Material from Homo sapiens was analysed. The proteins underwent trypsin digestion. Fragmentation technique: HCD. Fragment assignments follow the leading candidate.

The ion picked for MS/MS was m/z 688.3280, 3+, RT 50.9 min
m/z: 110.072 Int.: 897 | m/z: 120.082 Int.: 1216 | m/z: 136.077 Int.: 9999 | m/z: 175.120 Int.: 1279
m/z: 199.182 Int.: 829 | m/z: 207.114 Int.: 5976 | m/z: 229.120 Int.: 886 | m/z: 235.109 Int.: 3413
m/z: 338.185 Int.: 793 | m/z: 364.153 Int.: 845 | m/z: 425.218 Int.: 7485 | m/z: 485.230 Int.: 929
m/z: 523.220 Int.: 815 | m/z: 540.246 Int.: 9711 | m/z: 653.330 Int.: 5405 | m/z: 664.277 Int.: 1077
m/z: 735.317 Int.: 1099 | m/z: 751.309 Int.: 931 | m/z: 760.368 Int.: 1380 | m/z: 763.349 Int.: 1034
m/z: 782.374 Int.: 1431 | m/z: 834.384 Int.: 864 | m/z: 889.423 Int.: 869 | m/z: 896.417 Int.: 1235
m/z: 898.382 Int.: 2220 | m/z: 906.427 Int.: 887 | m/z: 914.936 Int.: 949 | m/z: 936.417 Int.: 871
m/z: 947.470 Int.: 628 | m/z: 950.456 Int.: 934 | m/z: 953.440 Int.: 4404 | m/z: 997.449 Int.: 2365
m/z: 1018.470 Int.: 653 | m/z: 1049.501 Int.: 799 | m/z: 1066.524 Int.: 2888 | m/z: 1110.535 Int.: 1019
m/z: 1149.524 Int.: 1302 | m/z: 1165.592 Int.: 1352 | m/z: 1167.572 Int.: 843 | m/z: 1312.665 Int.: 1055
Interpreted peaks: 175.120 (y1) | 338.185 (y2) | 425.218 (y3) | 540.246 (y4) | 653.330 (y5) | 782.374 (y6) | 896.417 (y7) | 953.440 (y8) | 1066.524 (y9) | 1165.592 (y10) | 1312.665 (y11) | 914.936 (y15(2+)) | 950.456 (y16(2+)) | 235.109 (b2) | 364.153 (b3) | 751.309 (b6) | 898.382 (b7) | 997.449 (b8) | 1110.535 (b9) | 523.220 (y4-NH3) | 936.417 (y8-NH3) | 1049.501 (y9-NH3) | 760.368 (y13-NH3(2+)) | 906.427 (y15-NH3(2+)) | 207.114 (a2) | 229.120 (internal-LN[Deamidated]) | 110.072 (H immonium) | 120.082 (F immonium) | 136.077 (Y immonium)
Plausible peptides: {"YAEYSHFVLGNELN[Deamidated]SYR": "very strong"}
Modifications: deamidation on N14 | Elemental formula: C94H131N23O30 | Calculated mass: 2061.9432 Da | Precursor error: +9.2 ppm | Organism: Homo sapiens